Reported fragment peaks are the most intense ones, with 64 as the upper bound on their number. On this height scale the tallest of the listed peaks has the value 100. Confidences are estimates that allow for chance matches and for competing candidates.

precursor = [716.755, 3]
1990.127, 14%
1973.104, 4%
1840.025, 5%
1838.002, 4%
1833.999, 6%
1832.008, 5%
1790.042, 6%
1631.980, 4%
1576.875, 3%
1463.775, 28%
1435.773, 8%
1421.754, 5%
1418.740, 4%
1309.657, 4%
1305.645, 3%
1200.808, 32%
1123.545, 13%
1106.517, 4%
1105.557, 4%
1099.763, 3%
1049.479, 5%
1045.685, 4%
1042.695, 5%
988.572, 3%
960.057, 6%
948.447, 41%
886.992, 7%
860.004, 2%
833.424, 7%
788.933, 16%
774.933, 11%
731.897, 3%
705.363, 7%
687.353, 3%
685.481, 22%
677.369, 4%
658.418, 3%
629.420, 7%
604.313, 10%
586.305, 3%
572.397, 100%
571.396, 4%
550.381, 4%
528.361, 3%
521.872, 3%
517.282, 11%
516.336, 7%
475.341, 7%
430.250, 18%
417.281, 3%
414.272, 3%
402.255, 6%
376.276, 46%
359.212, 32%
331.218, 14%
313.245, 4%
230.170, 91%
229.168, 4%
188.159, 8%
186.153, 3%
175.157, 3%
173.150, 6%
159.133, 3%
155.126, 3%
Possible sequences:
1) [TMT6plex]-EASSTQDTGK[TMT6plex]LPVK[TMT6plex] 0.99
Modifications: a TMT 6/10/11-plex tag on the N-terminus, a TMT 6/10/11-plex tag on K10 and a TMT 6/10/11-plex tag on K14 | Matched intensity: 78% | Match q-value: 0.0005 | Taxon: Homo sapiens | Order not shown by the fragments: none
Peak assignments:
230.170 → cleaved tag
331.218 → a(1)+
359.212 → b(1)+
376.276 → y(1)+
402.255 → a(2)+
430.250 → b(2)+
475.341 → y(2)+
516.336 → internal TGK[TMT6plex]
517.282 → b(3)+
521.872 → y(5)++
550.381 → y(6)++
572.397 → y(3)+
586.305 → b(4)-H2O+
604.313 → b(4)+
629.420 → internal TGK[TMT6plex]L
658.418 → y(8)++
677.369 → a(5)+
685.481 → y(4)+
687.353 → b(5)-H2O+
705.363 → b(5)+
788.933 → b(11)++
833.424 → b(6)+
860.004 → y(12)++
886.992 → b(13)++
948.447 → b(7)+
1099.763 → y(6)+
1106.517 → b(9)+
1200.808 → y(7)+
1435.773 → a(10)+
1463.775 → b(10)+
1631.980 → y(11)+
1790.042 → y(13)+

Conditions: organism=Homo sapiens. The digest was prepared with trypsin.